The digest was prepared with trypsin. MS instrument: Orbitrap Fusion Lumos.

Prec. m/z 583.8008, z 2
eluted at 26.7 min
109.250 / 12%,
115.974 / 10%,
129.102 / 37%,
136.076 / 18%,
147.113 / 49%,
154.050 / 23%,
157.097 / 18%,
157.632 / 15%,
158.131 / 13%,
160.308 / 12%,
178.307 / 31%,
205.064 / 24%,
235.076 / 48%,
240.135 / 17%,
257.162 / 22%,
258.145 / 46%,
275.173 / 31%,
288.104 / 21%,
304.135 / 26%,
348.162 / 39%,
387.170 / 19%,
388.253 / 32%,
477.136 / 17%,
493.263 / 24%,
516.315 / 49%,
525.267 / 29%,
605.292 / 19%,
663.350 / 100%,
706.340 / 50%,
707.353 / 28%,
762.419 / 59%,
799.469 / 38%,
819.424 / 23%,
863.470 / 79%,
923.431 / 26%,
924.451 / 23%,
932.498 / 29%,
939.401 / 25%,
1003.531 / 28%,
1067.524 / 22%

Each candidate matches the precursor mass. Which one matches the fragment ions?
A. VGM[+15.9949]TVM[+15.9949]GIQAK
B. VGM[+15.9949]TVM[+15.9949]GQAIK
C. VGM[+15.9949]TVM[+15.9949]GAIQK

Choice C (VGM[+15.9949]TVM[+15.9949]GAIQK). Matching the b and y ions to the spectrum gives 8 for A, 8 for B and 10 for C.

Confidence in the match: 0.99
Assignments: {"a2": 129.102, "y1": 147.113, "b2": 157.097, "GM[+15.9949] internal": 205.064, "b3-CH4SO": 240.135, "y2-H2O": 257.162, "y2-NH3": 258.145, "y2": 275.173, "b3": 304.135, "b4-H2O": 387.170, "y3": 388.253, "y5": 516.315, "y6": 663.350, "y7": 762.419, "y8-CH4SO": 799.469, "y8": 863.470, "y10-CH4SO": 1003.531, "y10": 1067.524}